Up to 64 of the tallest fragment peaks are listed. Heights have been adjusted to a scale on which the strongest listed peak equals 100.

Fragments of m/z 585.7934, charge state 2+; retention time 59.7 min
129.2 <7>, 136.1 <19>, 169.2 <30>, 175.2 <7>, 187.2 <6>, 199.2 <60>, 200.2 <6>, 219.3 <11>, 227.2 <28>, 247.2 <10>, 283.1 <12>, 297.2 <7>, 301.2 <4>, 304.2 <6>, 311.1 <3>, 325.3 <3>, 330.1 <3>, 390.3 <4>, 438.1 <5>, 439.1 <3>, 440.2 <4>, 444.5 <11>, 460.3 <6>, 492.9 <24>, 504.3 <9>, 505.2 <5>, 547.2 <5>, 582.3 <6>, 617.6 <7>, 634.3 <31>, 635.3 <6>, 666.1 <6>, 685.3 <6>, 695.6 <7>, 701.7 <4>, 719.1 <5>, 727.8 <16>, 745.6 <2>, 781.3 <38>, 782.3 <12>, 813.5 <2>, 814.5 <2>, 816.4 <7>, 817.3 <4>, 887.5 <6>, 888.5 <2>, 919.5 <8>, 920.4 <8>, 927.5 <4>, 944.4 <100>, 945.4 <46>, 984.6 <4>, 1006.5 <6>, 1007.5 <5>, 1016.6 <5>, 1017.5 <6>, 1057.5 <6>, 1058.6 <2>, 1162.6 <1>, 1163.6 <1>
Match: LIYFSNEER (confidence 0.99)
Modified residues: none; Elemental formula: C53H79N13O17; Matched intensity: 56%; Bonds covered: 7 of 8; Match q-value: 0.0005; Source protein: Translocating chain-associated membrane protein (tram1, Q6P4U7); Position in protein: 238-246; Species: Danio rerio; Order not fixed by the main ion series: N6-E7
Interpreted peaks:
- immonium Y, 136.1
- y1, 175.2
- a2, 199.2
- b2, 227.2
- y2, 304.2
- b3, 390.3
- y4, 547.2
- y5, 634.3
- y5 13C, 635.3
- y6, 781.3
- y6 13C, 782.3
- y7-NH3, 927.5
- y7, 944.4
- y7 13C, 945.4
- y8, 1057.5
- y8 13C, 1058.6

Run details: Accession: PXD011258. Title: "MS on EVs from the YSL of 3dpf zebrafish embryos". The analysed material came from Danio rerio. Conditions of this sample: material: extracellular vesicles. The proteins underwent trypsin digestion. MS instrument: LTQ Orbitrap | fragmentation: HCD. Fragments were measured at unit resolution, so match them within 0.5 m/z.